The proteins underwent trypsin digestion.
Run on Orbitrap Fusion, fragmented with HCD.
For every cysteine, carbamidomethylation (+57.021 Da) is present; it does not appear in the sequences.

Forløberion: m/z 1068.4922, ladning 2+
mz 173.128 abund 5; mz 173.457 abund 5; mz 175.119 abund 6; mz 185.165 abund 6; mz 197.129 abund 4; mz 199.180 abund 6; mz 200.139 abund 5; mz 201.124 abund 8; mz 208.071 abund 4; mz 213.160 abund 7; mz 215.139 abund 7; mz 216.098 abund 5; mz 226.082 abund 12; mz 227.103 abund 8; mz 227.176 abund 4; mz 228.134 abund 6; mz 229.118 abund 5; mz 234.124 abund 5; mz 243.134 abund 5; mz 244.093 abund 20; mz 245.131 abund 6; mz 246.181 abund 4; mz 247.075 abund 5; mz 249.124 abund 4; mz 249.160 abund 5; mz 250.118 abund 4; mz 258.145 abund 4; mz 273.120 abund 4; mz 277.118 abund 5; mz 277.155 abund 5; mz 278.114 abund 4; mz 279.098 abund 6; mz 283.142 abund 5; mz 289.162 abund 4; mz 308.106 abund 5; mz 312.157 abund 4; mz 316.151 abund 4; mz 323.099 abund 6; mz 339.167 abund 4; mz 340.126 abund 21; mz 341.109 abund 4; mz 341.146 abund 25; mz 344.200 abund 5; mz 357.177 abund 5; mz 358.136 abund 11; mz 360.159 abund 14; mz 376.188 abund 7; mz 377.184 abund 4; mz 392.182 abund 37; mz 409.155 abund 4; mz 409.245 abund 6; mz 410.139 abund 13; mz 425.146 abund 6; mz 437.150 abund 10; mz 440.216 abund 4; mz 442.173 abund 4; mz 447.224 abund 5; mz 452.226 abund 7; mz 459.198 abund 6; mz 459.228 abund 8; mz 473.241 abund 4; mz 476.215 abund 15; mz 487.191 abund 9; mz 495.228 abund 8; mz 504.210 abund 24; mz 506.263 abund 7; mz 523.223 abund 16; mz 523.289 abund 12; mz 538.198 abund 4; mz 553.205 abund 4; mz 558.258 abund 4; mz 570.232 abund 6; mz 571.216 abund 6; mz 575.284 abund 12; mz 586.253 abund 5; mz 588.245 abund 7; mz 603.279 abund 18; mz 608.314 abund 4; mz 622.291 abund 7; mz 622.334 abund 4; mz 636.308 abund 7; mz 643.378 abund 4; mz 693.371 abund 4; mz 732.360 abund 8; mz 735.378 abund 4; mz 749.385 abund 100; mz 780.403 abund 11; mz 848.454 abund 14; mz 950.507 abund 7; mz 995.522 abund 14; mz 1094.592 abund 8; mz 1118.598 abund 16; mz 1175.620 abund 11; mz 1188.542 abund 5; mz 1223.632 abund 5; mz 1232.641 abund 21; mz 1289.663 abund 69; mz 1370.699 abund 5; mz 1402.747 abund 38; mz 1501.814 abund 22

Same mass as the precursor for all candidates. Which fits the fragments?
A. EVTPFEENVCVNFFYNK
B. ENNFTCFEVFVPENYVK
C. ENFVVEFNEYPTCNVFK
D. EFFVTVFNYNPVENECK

Answer: B (ENNFTCFEVFVPENYVK).

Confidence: 99%
Peaks accounted for: 749.385 -> y6; 341.146 -> internal PEN; 504.210 -> internal PENY; 340.126 -> b3-H2O; 244.093 -> b2; 603.279 -> internal PENYV; 995.522 -> y8; 848.454 -> y7; 226.082 -> b2-H2O; 523.289 -> y4; 358.136 -> b3; 437.150 -> internal CFE; 487.191 -> b4-H2O; 1094.592 -> y9; 732.360 -> y6-NH3; 588.245 -> b5-H2O; 506.263 -> y4-NH3; 376.188 -> internal FEV; 409.245 -> y3; 1223.632 -> y10; 216.098 -> a2; 344.200 -> internal FVP; 1370.699 -> y11; 538.198 -> internal TCFE; 409.155 -> internal FTC; 473.241 -> internal FVPE; 341.109 -> b3-NH3; 377.184 -> internal NYV; 246.181 -> y2; 440.216 -> internal VPEN
Likely interfering peptide: IYDMIVIGGGPAGLSAGIYGGR (2+), giving 175.119 -> y1; 277.155 -> b2; 289.162 -> y3; 392.182 -> b3; 452.226 -> y4; 523.223 -> b4; 622.334 -> y6; 636.308 -> b5; 693.371 -> y7; 735.378 -> b6; 780.403 -> y8; 950.507 -> y10; 1118.598 -> y12; 1175.620 -> y13; 1232.641 -> y14; 1289.663 -> y15; 1402.747 -> y16; 1501.814 -> y17